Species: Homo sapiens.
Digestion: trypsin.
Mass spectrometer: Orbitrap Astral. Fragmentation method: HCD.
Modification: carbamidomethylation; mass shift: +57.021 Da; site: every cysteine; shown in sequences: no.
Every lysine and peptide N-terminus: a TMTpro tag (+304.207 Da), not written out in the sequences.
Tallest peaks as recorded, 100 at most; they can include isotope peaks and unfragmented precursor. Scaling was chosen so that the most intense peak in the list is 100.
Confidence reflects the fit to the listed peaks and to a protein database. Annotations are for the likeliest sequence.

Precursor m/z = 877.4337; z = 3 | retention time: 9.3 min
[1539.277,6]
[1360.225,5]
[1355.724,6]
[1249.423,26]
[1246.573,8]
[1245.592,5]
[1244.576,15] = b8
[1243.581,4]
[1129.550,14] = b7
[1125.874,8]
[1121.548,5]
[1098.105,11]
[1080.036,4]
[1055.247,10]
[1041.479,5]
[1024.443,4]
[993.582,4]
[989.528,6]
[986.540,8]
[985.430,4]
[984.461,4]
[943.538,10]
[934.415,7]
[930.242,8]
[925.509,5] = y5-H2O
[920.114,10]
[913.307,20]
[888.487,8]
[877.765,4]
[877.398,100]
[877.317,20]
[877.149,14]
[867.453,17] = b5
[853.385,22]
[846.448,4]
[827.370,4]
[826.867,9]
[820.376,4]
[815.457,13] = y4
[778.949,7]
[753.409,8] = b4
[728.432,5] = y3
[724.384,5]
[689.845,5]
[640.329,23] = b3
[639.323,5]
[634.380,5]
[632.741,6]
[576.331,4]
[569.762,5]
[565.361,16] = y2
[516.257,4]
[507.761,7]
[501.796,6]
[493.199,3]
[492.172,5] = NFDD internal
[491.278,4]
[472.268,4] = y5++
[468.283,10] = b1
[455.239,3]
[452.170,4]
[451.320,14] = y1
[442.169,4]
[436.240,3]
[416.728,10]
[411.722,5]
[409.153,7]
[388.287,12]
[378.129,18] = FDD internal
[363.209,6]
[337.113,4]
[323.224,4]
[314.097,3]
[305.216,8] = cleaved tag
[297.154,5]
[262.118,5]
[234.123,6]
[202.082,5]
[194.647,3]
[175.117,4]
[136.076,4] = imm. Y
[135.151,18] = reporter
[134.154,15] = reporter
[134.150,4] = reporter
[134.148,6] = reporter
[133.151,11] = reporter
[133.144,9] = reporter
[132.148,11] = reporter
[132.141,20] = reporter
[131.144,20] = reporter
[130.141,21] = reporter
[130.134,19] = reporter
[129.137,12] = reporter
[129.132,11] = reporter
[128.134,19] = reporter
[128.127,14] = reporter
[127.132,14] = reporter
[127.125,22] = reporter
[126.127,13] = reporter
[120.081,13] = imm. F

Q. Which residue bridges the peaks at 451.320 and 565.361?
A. That is a gap of 114.041, so it matches asparagine (N) (residue mass 114.043).

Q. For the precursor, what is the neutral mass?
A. Computed: 2629.279 Da. Method: (m/z − 1.00728) × 3.

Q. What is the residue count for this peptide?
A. Peptide length = 17 residues.

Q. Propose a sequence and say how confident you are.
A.
1. YGDINFDDLNSEQSYNK 99%

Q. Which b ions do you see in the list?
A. b1, b3, b4, b5, b7 and b8.

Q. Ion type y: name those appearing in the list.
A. y1, y2, y3, y4 and y5.

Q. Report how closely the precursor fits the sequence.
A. m/z (calc) = 877.4337; error = 0.0 ppm.

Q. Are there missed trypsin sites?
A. It has none.